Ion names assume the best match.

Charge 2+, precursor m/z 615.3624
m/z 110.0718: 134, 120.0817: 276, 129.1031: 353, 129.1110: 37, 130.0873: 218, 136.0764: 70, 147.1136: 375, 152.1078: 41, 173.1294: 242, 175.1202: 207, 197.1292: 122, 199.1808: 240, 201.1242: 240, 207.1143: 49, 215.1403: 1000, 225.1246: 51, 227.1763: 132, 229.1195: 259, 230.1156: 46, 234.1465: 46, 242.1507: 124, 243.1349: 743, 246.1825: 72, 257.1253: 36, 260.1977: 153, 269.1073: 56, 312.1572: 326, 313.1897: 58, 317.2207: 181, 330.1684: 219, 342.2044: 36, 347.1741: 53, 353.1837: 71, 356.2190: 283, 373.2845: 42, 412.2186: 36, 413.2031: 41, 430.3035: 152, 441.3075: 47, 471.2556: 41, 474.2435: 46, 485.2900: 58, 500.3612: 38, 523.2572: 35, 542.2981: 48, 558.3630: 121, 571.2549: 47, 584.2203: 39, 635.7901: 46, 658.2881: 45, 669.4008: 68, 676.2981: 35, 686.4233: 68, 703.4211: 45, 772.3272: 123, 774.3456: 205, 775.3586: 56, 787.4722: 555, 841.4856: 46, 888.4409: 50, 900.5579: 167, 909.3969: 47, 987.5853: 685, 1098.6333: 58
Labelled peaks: 129.1031 -> y1-H2O+, 130.0873 -> y1-NH3+, 147.1136 -> y1+, 173.1294 -> internal SL-CO, 201.1242 -> internal SL, 215.1403 -> a2+, 225.1246 -> b2-H2O+, 230.1156 -> internal TQ, 242.1507 -> internal QL, 243.1349 -> b2+, 246.1825 -> y2+, 257.1253 -> internal QQ, 312.1572 -> b3-H2O+, 313.1897 -> internal QLA, 317.2207 -> y3+, 330.1684 -> b3+, 430.3035 -> y4+, 471.2556 -> internal LTQQ, 485.2900 -> y9-H2O++, 558.3630 -> y5+, 669.4008 -> y6-NH3+, 686.4233 -> y6+, 787.4722 -> y7+, 900.5579 -> y8+, 987.5853 -> y9+, 1098.6333 -> y10-H2O+
First choice: LESLTQQLAVK [99%]
PTMs: none; Theoretical neutral mass: 1228.7027 Da; Error: +6.1 ppm; Explained intensity: 65%; From protein: Transcription factor SOX-5 (SOX5, P35711); Protein positions: 501-511

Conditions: Species: Homo sapiens. Fragmented using HCD.